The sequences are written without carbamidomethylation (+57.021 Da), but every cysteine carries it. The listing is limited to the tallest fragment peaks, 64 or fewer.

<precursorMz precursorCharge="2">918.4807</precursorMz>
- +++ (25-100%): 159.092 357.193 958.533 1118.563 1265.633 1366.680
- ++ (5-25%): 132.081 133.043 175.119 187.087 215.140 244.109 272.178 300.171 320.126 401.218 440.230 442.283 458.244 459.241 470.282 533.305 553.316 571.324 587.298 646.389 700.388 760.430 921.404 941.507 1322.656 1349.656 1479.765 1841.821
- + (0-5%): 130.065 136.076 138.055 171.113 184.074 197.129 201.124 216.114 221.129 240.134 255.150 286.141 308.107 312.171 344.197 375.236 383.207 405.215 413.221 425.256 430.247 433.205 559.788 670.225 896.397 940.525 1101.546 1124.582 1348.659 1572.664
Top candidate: LGWLTFCPTNLGTTVR [0.99]
Mods: only the fixed ones
Formula: C83H130N22O23S
Calculated mass: 1834.9400 Da
Precursor mass error: +3.7 ppm
Measured neutral mass: 1834.947 Da
Peak labels: 958.533: y(9)+ | 159.092: imm W | 1118.563: y(10)+ | 1366.680: y(12)+ | 1265.633: y(11)+ | 357.193: b(3)+ | 244.109: int(GW) | 533.305: y(5)+ | 175.119: y(1)+ | 1479.765: y(13)+ | 470.282: b(4)+ | 553.316: b(5)-H2O+ | 401.218: int(WLT) | 272.178: int(WL-CO) | 442.283: a(4)+ | 215.140: int(LT) | 133.043: imm C(cam) | 458.244: int(GWLT) | 646.389: y(6)+ | 941.507: y(9)-NH3+ | 1349.656: y(12)-NH3+ | 700.388: b(6)-H2O+ | 760.430: y(7)+ | 571.324: b(5)+ | 300.171: int(WL) | 1101.546: y(10)-NH3+ | 216.114: int(GW-CO) | 308.107: int(FC) | 559.788: y(10)++ | 171.113: b(2)+ | 383.207: int(WLT-H2O) | 201.124: int(TV) | 375.236: y(3)+ | 940.525: y(9)-H2O+ | 1348.659: y(12)-H2O+ | 197.129: int(LT-H2O)

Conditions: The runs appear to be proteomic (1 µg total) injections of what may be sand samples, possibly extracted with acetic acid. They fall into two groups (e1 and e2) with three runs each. Proteins were subjected to digestion with trypsin. Dissociation method: HCD.